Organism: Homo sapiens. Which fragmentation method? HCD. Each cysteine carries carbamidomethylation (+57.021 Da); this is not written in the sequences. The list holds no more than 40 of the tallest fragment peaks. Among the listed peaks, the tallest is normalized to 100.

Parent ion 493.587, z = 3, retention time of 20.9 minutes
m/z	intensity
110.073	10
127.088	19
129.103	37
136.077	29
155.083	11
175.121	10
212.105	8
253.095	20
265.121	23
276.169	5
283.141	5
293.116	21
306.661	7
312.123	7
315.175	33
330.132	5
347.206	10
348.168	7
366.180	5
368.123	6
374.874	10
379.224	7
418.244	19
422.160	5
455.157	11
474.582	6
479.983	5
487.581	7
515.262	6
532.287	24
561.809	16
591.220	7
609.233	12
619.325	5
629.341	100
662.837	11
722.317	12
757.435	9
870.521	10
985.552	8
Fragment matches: 175.121 y1+ +R | 276.169 y2+ +T | 347.206 y3+ +A | 418.244 y4+ +A | 532.287 y5+ +N | 629.341 y6+ +P | 315.175 y6++ | 757.435 y7+ +K | 379.224 y7++ | 870.521 y8+ +L | 985.552 y9+ +D | 561.809 y10++ +H | 619.325 y11++ +D | 662.837 y12++ +S | 474.582 y13+++ +P | 155.083 b2+ +GP | 609.233 b6+ | 722.317 b7+ +L | 515.262 y5-NH3+ | 306.661 y6-NH3++ | 591.220 b6-H2O+ | 127.088 a2+ | 487.581 parent-H2O+++ | 212.105 internal PN | 253.095 internal DH | 283.141 internal PNA | 366.180 internal HDL | 368.123 internal DHD | 455.157 internal SDHD | 110.073 imm H
Plausible peptides:
1. GPSDHDLKPNAATR (very strong, 99%)
Mods: none; Matched intensity: 74%; Backbone bonds with an ion: 13 of 13; From protein: Phosphatidylinositol 3-kinase catalytic subunit type 3 (PIK3C3, Q8NEB9); Protein positions: 280-293; Precursor neutral mass: 1477.739 Da